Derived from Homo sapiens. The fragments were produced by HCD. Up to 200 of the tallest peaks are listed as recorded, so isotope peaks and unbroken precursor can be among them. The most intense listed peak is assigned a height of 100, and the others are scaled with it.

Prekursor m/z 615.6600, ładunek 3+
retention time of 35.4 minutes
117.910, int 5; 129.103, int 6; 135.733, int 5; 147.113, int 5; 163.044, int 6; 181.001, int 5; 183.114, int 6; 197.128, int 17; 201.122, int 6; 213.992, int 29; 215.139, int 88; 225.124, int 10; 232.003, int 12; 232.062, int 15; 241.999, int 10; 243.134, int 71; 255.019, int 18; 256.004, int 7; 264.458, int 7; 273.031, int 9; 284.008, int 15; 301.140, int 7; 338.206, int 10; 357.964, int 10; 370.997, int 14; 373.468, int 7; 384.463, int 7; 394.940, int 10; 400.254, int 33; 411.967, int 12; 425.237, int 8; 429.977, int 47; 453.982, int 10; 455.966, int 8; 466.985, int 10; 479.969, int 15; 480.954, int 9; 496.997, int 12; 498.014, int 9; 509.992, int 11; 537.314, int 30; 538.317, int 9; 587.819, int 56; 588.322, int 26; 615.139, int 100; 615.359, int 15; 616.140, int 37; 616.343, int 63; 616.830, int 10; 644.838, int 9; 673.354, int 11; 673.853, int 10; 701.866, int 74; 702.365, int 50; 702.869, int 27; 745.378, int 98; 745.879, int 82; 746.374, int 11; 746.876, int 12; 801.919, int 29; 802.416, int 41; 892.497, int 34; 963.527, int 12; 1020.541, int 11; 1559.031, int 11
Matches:
1. EILSGGGGPGGAGQAVHGPVK, high
Elemental formula: C79H129N25O26
Theoretical neutral mass: 1843.9541 Da
Matched intensity: 60%
Neutral mass: 1843.958 Da
Stretches of unproven order: E1-I2, P9-G11, G13-V16, G18-V20
Explained peaks: [(745.378, "y18++"), (215.139, "a2"), (745.879, "y18++ 13C"), (701.866, "y17++"), (243.134, "b2"), (587.819, "y13++"), (702.365, "y17++ 13C"), (802.416, "y19++ 13C"), (892.497, "y9"), (400.254, "y4"), (537.314, "y5"), (801.919, "y19++"), (702.869, "y17++ 13C2"), (588.322, "y13++ 13C"), (197.128, "internal PV"), (963.527, "y10"), (746.876, "y18++ 13C3"), (746.374, "y18++ 13C2"), (673.354, "y16++"), (673.853, "y16++ 13C"), (338.206, "b3-H2O"), (225.124, "b2-H2O"), (644.838, "y15++"), (538.317, "y5 13C"), (425.237, "b4-H2O"), (201.122, "internal LS"), (183.114, "internal LS-H2O"), (129.103, "y1-H2O"), (147.113, "y1")]